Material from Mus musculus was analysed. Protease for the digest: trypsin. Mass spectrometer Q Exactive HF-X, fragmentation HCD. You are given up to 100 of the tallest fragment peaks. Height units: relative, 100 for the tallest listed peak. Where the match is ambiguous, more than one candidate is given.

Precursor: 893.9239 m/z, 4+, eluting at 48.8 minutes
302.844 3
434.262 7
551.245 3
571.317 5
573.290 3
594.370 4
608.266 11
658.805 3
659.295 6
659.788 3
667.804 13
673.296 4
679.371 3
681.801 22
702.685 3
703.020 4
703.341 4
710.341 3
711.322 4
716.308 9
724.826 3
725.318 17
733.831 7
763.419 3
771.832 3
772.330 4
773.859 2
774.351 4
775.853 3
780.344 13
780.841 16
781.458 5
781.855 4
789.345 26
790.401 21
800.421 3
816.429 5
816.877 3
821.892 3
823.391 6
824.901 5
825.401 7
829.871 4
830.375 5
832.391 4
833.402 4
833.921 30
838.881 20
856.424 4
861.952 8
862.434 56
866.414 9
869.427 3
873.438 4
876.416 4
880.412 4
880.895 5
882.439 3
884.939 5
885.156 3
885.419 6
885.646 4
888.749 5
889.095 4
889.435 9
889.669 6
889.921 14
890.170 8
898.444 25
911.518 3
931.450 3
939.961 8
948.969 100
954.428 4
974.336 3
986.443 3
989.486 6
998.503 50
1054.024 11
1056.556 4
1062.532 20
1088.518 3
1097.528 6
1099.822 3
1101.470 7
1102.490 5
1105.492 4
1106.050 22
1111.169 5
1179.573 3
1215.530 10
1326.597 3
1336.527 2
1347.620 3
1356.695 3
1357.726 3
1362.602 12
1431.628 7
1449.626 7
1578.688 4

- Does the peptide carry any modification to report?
  Negative.

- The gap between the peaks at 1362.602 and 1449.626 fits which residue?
  Peak-to-peak difference 87.024; matches serine (S), residue mass 87.032.

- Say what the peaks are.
  y4 (434.262) | b9++ (551.245) | y5 (571.317) | b5 (573.290) | b10++ (608.266) | b11-NH3++ (673.296) | b11++ (681.801) | b6 (710.341) | b12-H2O++ (716.308) | b12++ (725.318) | b13-H2O++ (780.344) | b13-NH3++ (780.841) | y7 (781.458) | b13++ (789.345) | y14++ (790.401) | y15-NH3++ (825.401) | b14-H2O++ (829.871) | b14-NH3++ (830.375) | y15++ (833.921) | b14++ (838.881) | b15-NH3++ (880.895) | parent-NH3++++ (889.669) | y16-NH3++ (889.921) | y16++ (898.444) | y17-H2O++ (939.961) | y17++ (948.969) | y18-H2O++ (989.486) | y18++ (998.503) | y19-NH3++ (1054.024) | y19++ (1062.532) | y20-NH3++ (1097.528) | b9 (1101.470) | y20++ (1106.050) | y29+++ (1111.169) | y21++ (1179.573) | b10 (1215.530) | b11 (1362.602) | b12-H2O (1431.628) | b12 (1449.626)

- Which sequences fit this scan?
  * LKESDHEFDNFSQVTESPTGREEEPLHTVSK	99%

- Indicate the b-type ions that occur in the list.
  b5, b6, b9, b10, b11, b12, b13 and b14.

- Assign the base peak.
  The peak at m/z 948.969 comes from y17++, that is, the last 17 residues (TESPTGREEEPLHTVSK), charge 2+.